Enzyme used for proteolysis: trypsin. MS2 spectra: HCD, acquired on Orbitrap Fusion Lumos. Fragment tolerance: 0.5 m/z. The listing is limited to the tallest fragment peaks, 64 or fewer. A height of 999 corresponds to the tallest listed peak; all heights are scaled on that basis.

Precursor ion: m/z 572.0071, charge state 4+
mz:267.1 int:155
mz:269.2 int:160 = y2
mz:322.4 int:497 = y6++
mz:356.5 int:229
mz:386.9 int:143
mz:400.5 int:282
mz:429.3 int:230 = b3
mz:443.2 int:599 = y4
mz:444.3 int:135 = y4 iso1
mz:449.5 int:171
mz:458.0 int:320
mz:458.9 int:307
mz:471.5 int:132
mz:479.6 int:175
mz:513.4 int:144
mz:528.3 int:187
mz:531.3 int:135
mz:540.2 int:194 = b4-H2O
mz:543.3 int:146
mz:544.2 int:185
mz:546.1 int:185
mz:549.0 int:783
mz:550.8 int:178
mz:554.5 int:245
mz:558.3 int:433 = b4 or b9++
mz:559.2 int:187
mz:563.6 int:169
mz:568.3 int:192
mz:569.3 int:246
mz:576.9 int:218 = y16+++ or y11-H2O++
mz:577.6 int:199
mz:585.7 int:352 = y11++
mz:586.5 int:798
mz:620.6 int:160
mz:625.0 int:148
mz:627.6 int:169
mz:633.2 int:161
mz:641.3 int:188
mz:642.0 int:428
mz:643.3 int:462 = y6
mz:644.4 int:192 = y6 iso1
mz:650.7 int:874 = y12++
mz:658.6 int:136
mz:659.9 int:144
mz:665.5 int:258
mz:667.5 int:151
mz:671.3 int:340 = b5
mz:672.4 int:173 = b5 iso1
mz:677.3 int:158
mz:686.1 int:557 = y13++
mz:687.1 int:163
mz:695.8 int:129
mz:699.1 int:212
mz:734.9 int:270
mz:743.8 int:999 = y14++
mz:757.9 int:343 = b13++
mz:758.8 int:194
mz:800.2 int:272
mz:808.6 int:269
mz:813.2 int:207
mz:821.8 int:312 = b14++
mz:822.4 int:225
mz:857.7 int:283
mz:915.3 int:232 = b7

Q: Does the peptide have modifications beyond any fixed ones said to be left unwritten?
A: No.

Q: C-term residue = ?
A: H (histidine).

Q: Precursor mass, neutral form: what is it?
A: Neutral mass: 2283.999 Da; formula: (m/z − 1.00728) × 4.

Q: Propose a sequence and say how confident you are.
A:
#1 YQHELEDAEGRADQAESSLH	99%

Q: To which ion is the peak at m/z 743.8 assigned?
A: The peak at m/z 743.8 is assigned to y14++, which represents the last 14 residues (DAEGRADQAESSLH), charge 2+.

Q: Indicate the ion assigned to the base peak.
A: The signal at m/z 743.8 is annotated y14++: the last 14 residues (DAEGRADQAESSLH), charge 2+.